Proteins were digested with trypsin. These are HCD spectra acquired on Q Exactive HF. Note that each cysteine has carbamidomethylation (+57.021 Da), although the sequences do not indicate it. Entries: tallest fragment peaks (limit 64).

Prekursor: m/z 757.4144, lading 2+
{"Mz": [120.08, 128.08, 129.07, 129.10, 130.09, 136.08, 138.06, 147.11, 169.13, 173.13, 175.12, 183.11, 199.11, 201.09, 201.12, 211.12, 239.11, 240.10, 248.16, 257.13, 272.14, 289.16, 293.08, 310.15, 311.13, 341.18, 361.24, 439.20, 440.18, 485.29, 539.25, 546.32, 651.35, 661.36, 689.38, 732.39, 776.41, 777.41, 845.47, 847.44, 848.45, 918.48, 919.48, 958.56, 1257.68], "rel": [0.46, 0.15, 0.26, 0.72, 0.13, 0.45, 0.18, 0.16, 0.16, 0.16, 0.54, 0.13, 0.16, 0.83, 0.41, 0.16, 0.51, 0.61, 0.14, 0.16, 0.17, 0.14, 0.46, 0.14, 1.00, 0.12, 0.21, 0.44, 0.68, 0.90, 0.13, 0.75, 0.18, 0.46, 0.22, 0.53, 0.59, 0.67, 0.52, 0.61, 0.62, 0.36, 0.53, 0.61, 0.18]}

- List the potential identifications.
  QQAEVILADGQLTK
Est. probability: 99%
Alternatives: n/a

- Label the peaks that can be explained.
  311.13: b3-NH3, 201.09: internal AE, 546.32: y5, 129.10: y1-H2O, 440.18: b4-NH3, 958.56: y9, 240.10: b2-NH3, 732.39: y7, 845.47: y8, 239.11: b2-H2O, 661.36: y6, 439.20: b4-H2O, 361.24: y3, 651.35: b6-H2O, 147.11: y1, 257.13: b2, 310.15: b3-H2O, 248.16: y2, 130.09: y1-NH3, 539.25: b5-NH3

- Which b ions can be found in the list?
  b2.